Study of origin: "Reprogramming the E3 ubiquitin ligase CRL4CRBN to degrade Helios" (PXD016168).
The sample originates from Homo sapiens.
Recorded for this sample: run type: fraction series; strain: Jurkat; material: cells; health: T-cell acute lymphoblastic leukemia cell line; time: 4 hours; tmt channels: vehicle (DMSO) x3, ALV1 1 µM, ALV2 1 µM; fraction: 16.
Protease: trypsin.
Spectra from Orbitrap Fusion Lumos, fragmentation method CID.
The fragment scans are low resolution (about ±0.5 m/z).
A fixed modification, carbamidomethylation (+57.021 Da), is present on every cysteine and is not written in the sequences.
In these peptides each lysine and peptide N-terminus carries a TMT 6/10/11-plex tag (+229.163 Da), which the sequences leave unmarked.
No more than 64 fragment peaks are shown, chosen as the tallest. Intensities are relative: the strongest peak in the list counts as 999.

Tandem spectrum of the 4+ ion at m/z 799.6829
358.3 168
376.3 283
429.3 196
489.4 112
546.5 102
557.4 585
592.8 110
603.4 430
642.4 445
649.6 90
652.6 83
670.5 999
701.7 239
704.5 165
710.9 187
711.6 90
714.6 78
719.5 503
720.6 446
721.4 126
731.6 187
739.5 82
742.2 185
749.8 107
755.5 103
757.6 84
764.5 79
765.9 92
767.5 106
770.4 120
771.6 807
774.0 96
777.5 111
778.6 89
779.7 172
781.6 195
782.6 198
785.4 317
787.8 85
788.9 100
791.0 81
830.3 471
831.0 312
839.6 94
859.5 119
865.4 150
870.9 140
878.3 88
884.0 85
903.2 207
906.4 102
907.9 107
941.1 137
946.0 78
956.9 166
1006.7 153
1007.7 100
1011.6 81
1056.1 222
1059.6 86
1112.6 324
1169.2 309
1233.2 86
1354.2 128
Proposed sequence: HPNEEYANVGTGELAAEVLIQQGGLK
Assignment confidence: 0.99
Matched intensity: 33%
Bond coverage: 14 of 25
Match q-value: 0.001
Protein: Zinc finger protein ZFAT (ZFAT, Q9P243)
Location: 1017-1042
Taxon: Homo sapiens
Precursor neutral mass: 3194.702 Da
Fragment assignments: [(358.3, "y1-H2O"), (376.3, "y1"), (489.4, "y2"), (546.5, "y3"), (592.8, "b8(2+) or y9(2+)"), (603.4, "y4"), (642.4, "b9(2+)"), (714.6, "y5-NH3"), (731.6, "y5"), (749.8, "b12(2+)"), (785.4, "y13(2+)"), (859.5, "y6"), (870.9, "b14(2+)"), (878.3, "y15(2+)"), (906.4, "b15(2+)"), (956.9, "y17(2+)"), (1006.7, "y18(2+) or b17(2+)"), (1056.1, "b18(2+)"), (1112.6, "b19(2+)"), (1169.2, "b20(2+)"), (1233.2, "b21(2+)"), (1354.2, "b24(2+)")]